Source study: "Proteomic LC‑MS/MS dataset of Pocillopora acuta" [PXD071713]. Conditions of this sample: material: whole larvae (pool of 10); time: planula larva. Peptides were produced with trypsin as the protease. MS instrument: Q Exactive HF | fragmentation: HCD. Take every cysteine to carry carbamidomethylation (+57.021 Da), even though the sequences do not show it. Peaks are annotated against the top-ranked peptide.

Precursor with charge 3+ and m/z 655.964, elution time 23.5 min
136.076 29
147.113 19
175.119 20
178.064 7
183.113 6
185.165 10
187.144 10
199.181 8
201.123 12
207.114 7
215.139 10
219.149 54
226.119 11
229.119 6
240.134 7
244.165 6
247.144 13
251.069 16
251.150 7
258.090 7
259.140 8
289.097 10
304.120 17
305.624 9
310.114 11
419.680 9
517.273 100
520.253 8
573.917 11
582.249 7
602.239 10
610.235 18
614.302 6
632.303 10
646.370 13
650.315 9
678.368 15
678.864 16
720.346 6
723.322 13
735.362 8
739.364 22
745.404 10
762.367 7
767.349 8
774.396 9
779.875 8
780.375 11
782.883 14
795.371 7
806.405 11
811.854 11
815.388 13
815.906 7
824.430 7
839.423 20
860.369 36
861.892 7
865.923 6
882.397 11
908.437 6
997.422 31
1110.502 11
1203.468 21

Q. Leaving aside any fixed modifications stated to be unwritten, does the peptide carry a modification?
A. No.

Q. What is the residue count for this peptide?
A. Its length is 17 residues.

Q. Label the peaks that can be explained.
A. 175.119 = y1 +R, 517.273 = y5, 259.140 = y5^2, 632.303 = y6 +D, 795.371 = y7 +Y, 882.397 = y8 +S, 997.422 = y9 +D, 1110.502 = y10 +I, 811.854 = y14^2, 860.369 = y15^2 +P, 573.917 = y15^3, 247.144 = b2 +FV, 723.322 = y13-NH3^2, 219.149 = a2, 201.123 = int. ID-CO, 229.119 = int. ID, 251.150 = int. HI, 258.090 = int. PC, 136.076 = Y immonium

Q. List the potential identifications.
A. FVPCTNHIDSYDPSTGR
Estimated probability: 0.99
Alternative assignments: none